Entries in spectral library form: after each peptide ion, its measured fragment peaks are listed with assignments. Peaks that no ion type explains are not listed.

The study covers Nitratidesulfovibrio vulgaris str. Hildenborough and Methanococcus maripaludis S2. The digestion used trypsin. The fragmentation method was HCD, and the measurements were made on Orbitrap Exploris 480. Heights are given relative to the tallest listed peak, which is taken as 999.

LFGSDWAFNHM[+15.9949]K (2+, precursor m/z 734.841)
110.071|175 [Imm-H]  120.081|751 [Imm-F]
129.102|637 [y1-H2O]  130.087|96 [y1-NH3]
147.113|223 [y1]  159.092|164 [Imm-W]
233.165|999 [a2]  261.160|370 [b2]
292.129|105 [internal FGS]  294.150|111 [y2]
318.181|174 [b3]  407.156|142 [internal FGSD]
431.212|109 [y3]  545.249|185 [y4]
572.762|157 [y10-CH4SO++]  576.254|90 [y9++]
604.760|324 [y10++]  646.295|168 [y11-CH4SO++]
678.301|366 [y11++]  692.318|268 [y5]
699.357|305 [y6-CH4SO]  702.837|107 [p-CH4SO++]
763.359|299 [y6]  949.444|261 [y7]
1064.468|136 [y8]  1087.501|86 [y9-CH4SO]
1144.515|519 [y10-CH4SO]  1151.487|88 [y9]
1208.519|602 [y10]
Probability: 99%

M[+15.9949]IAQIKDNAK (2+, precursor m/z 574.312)
101.071|24 [Imm-Q]  129.103|263 [y1-H2O]
130.087|69 [y1-NH3]  147.113|190 [y1]
197.129|66 [b2-CH4SO]  200.103|57 [internal AQ]
218.152|54 [y2]  233.132|993 [a2]
261.127|323 [b2]  268.167|71 [b3-CH4SO]
313.189|27 [internal IAQ]  358.174|25 [internal KDN]
396.225|46 [b4-CH4SO]  400.220|47 [y7-NH3++]
408.732|50 [y7++]  444.252|282 [y8++]
447.220|200 [y4]  460.226|95 [b4]
509.307|40 [b5-CH4SO]  542.312|730 [p-CH4SO++]
557.309|392 [y5-H2O]  558.289|76 [y5-NH3]
565.803|73 [p-NH3++]  671.376|37 [y6-NH3]
688.400|324 [y6]  752.435|49 [b7-CH4SO]
798.447|72 [y7-H2O]  799.437|195 [y7-NH3]
816.458|306 [y7]  869.486|31 [y8-H2O]
870.471|100 [y8-NH3]  887.496|999 [y8]
1000.588|73 [y9]
Probability: 99%